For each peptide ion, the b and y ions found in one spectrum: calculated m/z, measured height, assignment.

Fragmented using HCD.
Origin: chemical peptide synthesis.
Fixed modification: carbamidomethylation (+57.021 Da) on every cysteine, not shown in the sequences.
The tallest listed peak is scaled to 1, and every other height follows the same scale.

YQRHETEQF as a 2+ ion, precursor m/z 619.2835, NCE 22
166.086:0.024 <y1>
292.129:0.033 <b2>
294.145:0.117 <y2>
408.193:0.021 <b6++>
423.187:0.028 <y3>
448.230:0.047 <b3>
472.715:0.087 <b7++>
473.723:0.008 <y7++>
524.235:0.044 <y4>
536.744:1.000 <b8++>
537.752:0.045 <y8++>
585.289:0.055 <b4>
653.278:0.022 <y5>
714.332:0.103 <b5>
790.337:0.042 <y6>
815.379:0.078 <b6>
944.422:0.213 <b7>
946.438:0.067 <y7>
1072.481:0.019 <b8>
1074.496:0.011 <y8>

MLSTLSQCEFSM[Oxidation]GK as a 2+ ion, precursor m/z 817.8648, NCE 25
147.113:0.027 <y1>
204.134:0.117 <y2>
245.132:0.336 <b2>
332.164:0.110 <b3>
351.170:0.079 <y3>
433.212:0.128 <b4>
438.202:0.205 <y4>
501.705:0.013 <y8++>
545.221:0.033 <y9++>
546.296:0.099 <b5>
585.270:0.131 <y5>
601.763:0.063 <y10++>
633.328:0.042 <b6>
652.286:0.040 <y11++>
695.802:0.170 <y12++>
714.313:0.091 <y6>
752.345:0.065 <y13++>
761.386:0.015 <b7>
874.343:0.329 <y7>
921.417:0.019 <b8>
1002.402:0.210 <y8>
1050.459:0.019 <b9>
1089.434:1.000 <y9>
1197.528:0.021 <b10>
1202.518:0.315 <y10>
1303.566:0.184 <y11>
1390.598:0.331 <y12>

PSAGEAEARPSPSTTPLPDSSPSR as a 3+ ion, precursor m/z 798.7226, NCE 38
175.119:0.220 <y1>
185.092:0.468 <b2>
256.129:0.161 <b3>
262.151:0.031 <y2>
313.151:0.079 <b4>
359.204:0.111 <y3>
373.177:0.137 <y7++>
442.193:0.064 <b5>
446.236:0.076 <y4>
513.230:0.030 <b6>
533.268:1.000 <y5>
619.294:0.031 <b13++>
642.273:0.030 <b7>
648.295:0.110 <y6>
720.342:0.026 <b15++>
745.348:0.618 <y7>
841.429:0.054 <y16++>
858.432:0.076 <y8>
876.947:0.193 <y17++>
941.469:0.031 <y18++>
955.484:0.445 <y9>
976.987:0.121 <y19++>
1041.509:0.064 <y20++>
1053.496:0.031 <b11>
1056.532:0.095 <y10>
1070.019:0.168 <y21++>
1105.538:0.218 <y22++>
1149.054:0.303 <y23++>
1150.549:0.084 <b12>
1157.580:0.046 <y11>
1341.664:0.046 <y13>
1439.676:0.036 <b15>
1525.749:0.128 <y15>